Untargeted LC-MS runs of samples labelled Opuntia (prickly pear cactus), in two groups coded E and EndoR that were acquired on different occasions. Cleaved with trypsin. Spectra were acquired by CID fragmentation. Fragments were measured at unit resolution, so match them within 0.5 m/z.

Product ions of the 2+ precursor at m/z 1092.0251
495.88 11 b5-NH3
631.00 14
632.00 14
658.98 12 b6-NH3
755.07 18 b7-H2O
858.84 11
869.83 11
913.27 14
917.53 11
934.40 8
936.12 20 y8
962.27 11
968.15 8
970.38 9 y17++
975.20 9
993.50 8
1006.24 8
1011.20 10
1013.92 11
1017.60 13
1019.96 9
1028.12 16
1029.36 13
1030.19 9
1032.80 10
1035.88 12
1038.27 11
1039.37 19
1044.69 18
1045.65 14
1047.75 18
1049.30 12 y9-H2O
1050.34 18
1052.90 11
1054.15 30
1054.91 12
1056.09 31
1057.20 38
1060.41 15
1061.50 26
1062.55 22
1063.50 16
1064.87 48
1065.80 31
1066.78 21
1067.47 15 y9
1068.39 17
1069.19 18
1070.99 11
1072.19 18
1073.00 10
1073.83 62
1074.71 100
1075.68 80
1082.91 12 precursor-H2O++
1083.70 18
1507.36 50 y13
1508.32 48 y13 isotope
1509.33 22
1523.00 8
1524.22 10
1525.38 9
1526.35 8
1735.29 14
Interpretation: QDDGPYPTELMDFLIAMVK (high, 90%)
Mods: none
Elemental formula: C98H151N21O31S2
Share of listed intensity explained: 17%
Cleavages seen: 4 of 18
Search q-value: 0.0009